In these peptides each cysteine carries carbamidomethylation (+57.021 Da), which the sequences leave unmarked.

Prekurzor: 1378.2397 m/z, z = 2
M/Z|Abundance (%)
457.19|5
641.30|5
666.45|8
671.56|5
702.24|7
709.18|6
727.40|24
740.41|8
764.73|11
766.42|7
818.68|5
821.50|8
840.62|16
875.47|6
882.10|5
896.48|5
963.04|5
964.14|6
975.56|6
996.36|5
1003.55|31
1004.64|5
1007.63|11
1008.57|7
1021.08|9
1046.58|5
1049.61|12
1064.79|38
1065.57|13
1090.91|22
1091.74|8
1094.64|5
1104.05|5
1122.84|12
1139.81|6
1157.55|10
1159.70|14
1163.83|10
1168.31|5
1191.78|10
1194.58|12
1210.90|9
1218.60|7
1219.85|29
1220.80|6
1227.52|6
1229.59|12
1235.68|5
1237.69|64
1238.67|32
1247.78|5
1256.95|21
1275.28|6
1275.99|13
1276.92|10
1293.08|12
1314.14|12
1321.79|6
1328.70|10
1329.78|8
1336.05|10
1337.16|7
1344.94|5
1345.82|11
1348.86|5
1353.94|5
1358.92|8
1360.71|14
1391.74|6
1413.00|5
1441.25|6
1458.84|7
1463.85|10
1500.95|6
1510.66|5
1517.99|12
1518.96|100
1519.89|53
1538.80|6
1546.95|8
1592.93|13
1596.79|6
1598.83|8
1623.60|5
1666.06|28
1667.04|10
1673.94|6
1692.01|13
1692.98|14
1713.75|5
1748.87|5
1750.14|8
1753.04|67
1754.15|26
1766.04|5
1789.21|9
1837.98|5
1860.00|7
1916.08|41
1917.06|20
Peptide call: KLGAELDLYSFPEEVGPGLVLFHPK (prob. 0.99)
Formula: C131H199N29O36 | Calculated monoisotopic mass: 2754.4633 Da | Explained intensity: 56% | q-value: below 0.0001 | Protein match: Threonine--tRNA ligase (thrS, A0A9X5LV16) | Observed mass: 2754.465 Da | Order not shown by the fragments: K1-G3, A4-D7, P12-E13, P17-H23, P24-K25
Marked peaks: 1007.63 -> y(9) | 1064.79 -> y(10) | 1163.83 -> y(11) | 1518.96 -> y(14) | 1666.06 -> y(15) | 1753.04 -> y(16) | 1916.08 -> y(17) | 1229.59 -> y(22)^2 | 727.40 -> b(7) | 840.62 -> b(8) | 1003.55 -> b(9) | 1237.69 -> b(11) | 1463.85 -> b(13) | 1592.93 -> b(14) | 1692.01 -> b(15) | 1748.87 -> b(16) | 1256.95 -> b(23)^2 | 1500.95 -> y(14)-18 | 1219.85 -> b(11)-18 | 1673.94 -> b(15)-18 | 1004.64 -> b(9) isotope | 1008.57 -> y(9) isotope | 1238.67 -> b(11) isotope | 1519.89 -> y(14) isotope | 1667.04 -> y(15) isotope | 1692.98 -> b(15) isotope | 1754.15 -> y(16) isotope | 1917.06 -> y(17) isotope

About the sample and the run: Taxonomy: Cutibacterium granulosum DSM 20700. Proteins were proteolysed with trypsin. Fragmentation was carried out by CID, with Orbitrap Fusion Lumos as the instrument. The fragment scans are low resolution (about ±0.5 m/z).